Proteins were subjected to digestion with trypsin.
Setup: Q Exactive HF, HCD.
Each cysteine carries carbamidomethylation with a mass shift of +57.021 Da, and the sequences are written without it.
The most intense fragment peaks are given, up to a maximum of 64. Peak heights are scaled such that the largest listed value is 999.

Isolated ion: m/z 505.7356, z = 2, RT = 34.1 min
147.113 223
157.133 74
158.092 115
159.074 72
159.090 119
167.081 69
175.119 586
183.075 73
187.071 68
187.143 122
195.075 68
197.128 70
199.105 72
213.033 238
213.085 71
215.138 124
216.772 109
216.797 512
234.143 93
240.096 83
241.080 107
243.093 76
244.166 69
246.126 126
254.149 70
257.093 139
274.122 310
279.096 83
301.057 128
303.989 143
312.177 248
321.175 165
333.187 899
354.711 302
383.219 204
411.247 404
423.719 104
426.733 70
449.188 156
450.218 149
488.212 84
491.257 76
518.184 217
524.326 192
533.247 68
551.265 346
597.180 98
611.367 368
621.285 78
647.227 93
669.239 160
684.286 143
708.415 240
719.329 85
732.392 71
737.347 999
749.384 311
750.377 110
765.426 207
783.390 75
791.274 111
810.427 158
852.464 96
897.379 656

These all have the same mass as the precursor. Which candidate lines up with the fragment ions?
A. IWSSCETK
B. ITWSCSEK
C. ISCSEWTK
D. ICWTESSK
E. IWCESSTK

Answer: D
In terms of matched b and y ions, the counts are 3 for A, 4 for B, 3 for C, 9 for D and 4 for E.

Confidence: high, 99%
Marked peaks: 147.11 = y1; 234.14 = y2; 321.18 = y3; 450.22 = y4; 551.27 = y5; 737.35 = y6; 897.38 = y7; 449.19 = y7++; 274.12 = b2; 533.25 = y5-H2O; 719.33 = y6-H2O; 246.13 = a2; 159.09 = imm(W)
Looks chimeric with: QEYDESGPSIVHR/3 at m/z 506.24, with 175.12 = y1; 312.18 = y2; 411.25 = y3; 524.33 = y4; 708.42 = y6; 852.46 = y8